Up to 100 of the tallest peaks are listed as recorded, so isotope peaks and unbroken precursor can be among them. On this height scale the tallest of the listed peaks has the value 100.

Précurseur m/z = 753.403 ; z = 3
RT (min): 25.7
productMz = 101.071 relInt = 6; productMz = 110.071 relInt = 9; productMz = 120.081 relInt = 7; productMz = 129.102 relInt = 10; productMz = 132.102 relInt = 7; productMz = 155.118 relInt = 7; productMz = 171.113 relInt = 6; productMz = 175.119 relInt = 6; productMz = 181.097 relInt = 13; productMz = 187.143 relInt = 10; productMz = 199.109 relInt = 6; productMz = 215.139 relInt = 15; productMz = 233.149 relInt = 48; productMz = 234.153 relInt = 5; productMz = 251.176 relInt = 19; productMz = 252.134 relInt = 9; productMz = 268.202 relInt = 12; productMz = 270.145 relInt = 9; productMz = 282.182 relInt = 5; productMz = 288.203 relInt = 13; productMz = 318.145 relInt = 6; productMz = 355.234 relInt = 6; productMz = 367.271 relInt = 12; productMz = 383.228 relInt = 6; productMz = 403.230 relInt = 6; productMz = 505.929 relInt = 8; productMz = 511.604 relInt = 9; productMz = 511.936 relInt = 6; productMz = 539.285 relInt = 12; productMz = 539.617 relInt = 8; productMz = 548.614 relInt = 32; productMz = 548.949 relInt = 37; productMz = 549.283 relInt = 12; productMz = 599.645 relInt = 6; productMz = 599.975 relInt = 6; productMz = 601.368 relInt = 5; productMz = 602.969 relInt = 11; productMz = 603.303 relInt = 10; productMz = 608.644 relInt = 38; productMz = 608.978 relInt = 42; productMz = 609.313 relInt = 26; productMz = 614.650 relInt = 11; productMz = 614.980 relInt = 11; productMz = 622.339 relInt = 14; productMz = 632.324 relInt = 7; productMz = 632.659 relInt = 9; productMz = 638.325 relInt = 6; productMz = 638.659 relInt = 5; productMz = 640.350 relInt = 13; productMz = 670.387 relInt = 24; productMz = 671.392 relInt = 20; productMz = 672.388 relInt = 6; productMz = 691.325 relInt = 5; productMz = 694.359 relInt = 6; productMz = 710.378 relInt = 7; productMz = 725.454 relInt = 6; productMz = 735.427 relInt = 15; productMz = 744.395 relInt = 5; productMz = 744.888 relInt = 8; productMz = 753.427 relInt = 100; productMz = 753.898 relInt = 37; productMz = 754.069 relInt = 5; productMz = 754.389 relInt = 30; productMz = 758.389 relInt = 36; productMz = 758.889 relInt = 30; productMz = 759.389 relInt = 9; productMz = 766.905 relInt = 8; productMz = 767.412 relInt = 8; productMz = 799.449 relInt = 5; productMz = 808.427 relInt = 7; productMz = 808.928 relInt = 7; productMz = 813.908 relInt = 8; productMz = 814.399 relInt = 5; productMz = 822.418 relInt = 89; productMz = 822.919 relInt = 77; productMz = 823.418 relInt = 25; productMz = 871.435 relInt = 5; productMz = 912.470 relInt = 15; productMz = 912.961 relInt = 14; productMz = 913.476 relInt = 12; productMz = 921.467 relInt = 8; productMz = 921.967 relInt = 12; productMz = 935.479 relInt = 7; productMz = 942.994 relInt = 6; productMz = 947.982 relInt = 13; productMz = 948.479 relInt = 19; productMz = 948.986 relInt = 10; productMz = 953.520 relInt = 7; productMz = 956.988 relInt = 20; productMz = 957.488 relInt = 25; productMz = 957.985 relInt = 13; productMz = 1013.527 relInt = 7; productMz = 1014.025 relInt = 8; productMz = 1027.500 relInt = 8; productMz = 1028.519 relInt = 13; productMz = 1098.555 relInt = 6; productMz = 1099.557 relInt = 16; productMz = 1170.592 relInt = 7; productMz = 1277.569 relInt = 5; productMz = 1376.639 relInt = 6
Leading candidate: [Delta:H(2)C(2)]-LKVYAGASHPHEAQQPTAITL
Conf.: 0.85
Also possible: none in contention
Theoretical neutral mass: 2257.1855 Da
Bonds covered: 11 of 20
Taxon: Akkermansia muciniphila
Order taken from the database: L1-K2, Y4-A5, G6-H9, P10-A13, P16-T17
Labelled peaks:
101.07: imm(Q)
110.07: imm(H)
132.10: y_1
215.14: y_2-H2O
233.15: y_2
234.15: y_2 isotope
251.18: b_2-NH3
252.13: internal PTA-H2O
268.20: b_2
270.15: internal PTA
367.27: b_3
383.23: internal PTAI
601.37: b_5
694.36: b_13^2+
758.39: b_14^2+
758.89: b_14^2+ isotope
759.39: b_14^2+ 2nd isotope
813.91: b_15-NH3^2+
822.42: b_15^2+
822.92: b_15^2+ isotope
823.42: b_15^2+ 2nd isotope
912.47: b_17-H2O^2+
921.47: b_17^2+
921.97: b_17^2+ isotope
947.98: b_18-H2O^2+
948.48: b_18-NH3^2+
948.99: b_18-NH3^2+ isotope
953.52: b_9
956.99: b_18^2+
957.49: b_18^2+ isotope
957.99: b_18^2+ 2nd isotope
1013.53: b_19^2+
1014.03: b_19^2+ isotope

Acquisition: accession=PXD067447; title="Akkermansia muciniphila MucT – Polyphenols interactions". The material is from Akkermansia muciniphila ATCC BAA-835. Sample details: strain: MucT (ATCC BAA-835); material: cells; medium: basal medium; treatment: vehicle control; time: 21 h. Enzyme: trypsin. The fragmentation method was HCD, and the measurements were made on Orbitrap Exploris 480.